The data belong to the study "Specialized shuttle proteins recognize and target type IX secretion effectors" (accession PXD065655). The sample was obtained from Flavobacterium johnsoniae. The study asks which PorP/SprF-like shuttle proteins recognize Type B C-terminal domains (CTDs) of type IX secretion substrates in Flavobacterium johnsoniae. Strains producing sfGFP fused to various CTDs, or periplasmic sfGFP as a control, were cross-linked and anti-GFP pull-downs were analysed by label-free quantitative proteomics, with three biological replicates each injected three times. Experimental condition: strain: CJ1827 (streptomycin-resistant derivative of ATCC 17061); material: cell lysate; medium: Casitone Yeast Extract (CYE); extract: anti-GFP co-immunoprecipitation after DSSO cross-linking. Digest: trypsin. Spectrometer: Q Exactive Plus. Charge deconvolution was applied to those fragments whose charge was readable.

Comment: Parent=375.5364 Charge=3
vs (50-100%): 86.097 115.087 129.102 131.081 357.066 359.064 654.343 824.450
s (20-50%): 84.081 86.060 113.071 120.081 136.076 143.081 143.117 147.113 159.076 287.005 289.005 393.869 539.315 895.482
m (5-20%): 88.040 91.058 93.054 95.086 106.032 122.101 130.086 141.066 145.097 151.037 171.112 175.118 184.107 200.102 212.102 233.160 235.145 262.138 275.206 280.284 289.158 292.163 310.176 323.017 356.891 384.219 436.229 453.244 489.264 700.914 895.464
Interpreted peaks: y1 = 147.113; y2 = 275.206; y4 = 539.315; y5 = 654.343; y6^2 = 384.219; y7 = 824.450; y8 = 895.482; b2 = 159.076; y1-H2O = 129.102; y1-NH3 = 130.086; b2-H2O = 141.066; b3-H2O = 212.102; b6-H2O = 453.244; a2 = 131.081; int. AAG = 200.102; immonium K-NH3 = 84.081; immonium L/I = 86.097; immonium D = 88.040; immonium Y = 136.076
Top candidate: GTAAGLDTYKK
Match confidence: firm, 99%
Competing matches: n/a
PTMs: none | Elemental formula: C49H81N13O17 | Error: +0.0 ppm | Share of listed intensity explained: 47% | Cleavages seen: 8 of 10 | Precursor neutral mass: 1123.587 Da | Order taken from the database: G1-T2, T8-Y9